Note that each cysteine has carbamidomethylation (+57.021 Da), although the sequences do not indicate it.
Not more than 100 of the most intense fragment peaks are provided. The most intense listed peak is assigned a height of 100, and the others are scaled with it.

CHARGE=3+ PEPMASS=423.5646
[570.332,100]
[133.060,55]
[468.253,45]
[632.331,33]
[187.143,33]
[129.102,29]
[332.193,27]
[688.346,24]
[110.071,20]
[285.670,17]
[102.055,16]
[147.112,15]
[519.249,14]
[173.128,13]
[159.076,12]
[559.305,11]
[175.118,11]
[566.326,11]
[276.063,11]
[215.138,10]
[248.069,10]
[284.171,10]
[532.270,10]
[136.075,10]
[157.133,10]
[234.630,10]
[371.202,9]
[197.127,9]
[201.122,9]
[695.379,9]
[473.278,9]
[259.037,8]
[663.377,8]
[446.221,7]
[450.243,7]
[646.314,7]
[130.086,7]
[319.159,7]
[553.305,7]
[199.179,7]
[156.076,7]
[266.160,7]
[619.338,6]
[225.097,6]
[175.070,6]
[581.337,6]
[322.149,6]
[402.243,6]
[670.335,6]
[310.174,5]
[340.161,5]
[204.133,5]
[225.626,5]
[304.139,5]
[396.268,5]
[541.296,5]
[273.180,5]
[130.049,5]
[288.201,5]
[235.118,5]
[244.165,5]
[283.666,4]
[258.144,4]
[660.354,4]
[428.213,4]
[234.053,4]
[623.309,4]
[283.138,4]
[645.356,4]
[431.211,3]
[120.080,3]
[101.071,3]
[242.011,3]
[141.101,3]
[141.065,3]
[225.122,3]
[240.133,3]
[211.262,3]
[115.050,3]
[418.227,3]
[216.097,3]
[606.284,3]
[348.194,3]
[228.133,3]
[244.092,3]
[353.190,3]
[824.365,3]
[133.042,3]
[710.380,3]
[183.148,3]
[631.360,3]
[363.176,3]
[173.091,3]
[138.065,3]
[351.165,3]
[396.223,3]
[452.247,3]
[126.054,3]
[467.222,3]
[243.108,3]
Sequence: KETSLEIPSHK
Estimated probability: 99%
PTMs: none | Elemental formula: C55H93N15O19 | Precursor mass error: -4.1 ppm | Share of listed intensity explained: 30% | Source protein: 26S proteasome non-ATPase regulatory subunit 8 (LOC116296950, A0A6P8I078) | Observed mass: 1267.672 Da | Residues whose order the peaks leave open: K1-E2, T3-S4
Fragment matches:
* 102.055 = imm. E
* 110.071 = imm. H
* 129.102 = y1-H2O
* 130.086 = y1-NH3
* 147.112 = y1
* 225.626 = y4-H2O++
* 234.630 = y4++
* 240.133 = b2-H2O
* 258.144 = b2
* 266.160 = y2-H2O
* 284.171 = y2
* 304.139 = int PSH-H2O
* 322.149 = int PSH
* 353.190 = y3-H2O
* 371.202 = y3
* 418.227 = a4
* 428.213 = b4-H2O
* 431.211 = int ETSL
* 446.221 = b4
* 450.243 = y4-H2O
* 468.253 = y4
* 541.296 = b5-H2O
* 559.305 = b5
* 581.337 = y5
* 660.354 = a6
* 670.335 = b6-H2O
* 688.346 = b6
* 710.380 = y6

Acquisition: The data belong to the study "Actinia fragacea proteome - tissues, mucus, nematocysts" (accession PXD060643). The origin of the sample is Actinia fragacea. Protease for the digest: trypsin. The instrument was Q Exactive HF, and the fragmentation method was HCD.